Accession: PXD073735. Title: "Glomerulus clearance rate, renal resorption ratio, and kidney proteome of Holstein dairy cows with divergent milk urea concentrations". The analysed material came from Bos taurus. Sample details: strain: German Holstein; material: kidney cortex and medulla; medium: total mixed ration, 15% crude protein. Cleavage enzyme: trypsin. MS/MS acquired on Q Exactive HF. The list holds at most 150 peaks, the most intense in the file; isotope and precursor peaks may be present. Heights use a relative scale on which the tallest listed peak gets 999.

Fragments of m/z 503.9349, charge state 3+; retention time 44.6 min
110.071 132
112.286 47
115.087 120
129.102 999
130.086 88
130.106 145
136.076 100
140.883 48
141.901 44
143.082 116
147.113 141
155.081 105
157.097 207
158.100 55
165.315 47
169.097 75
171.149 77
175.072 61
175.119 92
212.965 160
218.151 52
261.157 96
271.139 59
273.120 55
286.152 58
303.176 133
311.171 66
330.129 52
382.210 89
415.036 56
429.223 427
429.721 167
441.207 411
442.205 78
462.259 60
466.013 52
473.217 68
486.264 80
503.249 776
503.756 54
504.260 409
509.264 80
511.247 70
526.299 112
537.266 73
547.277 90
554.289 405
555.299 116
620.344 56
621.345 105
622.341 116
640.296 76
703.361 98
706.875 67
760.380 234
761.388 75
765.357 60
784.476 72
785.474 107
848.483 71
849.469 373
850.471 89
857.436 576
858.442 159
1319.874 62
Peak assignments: y1 at 147.113, y2 at 218.151, y5 at 547.277, y7 at 703.361, y8 at 760.380, y9 at 857.436, y9^2 at 429.223, y15^2 at 706.875, b2 at 169.097, b5 at 441.207, b6 at 554.289, y1-H2O at 129.102, y1-NH3 at 130.086, y11-H2O^2 at 526.299, b6-NH3 at 537.266, int. SGQ at 273.120, int. VPGG at 311.171, int. AEE at 330.129, int. PGGVA at 382.210, int. PGGVAE at 511.247, y1-H2O isotope at 130.106, y9^2 isotope at 429.721, y8 isotope at 761.388, y9 isotope at 858.442
Call: PASGQLVPGGVAEEAK [99%]
Mods: none
Chemical formula: C65H108N18O23
Monoisotopic mass: 1508.7835 Da
Error: -0.4 ppm
Cleavages seen: 10 of 15
Species: Bos taurus
Observed mass: 1508.783 Da
Specificity: one end was not made by the enzyme
Order not fixed by the main ion series: S3-Q5, G10-V11, A12-E14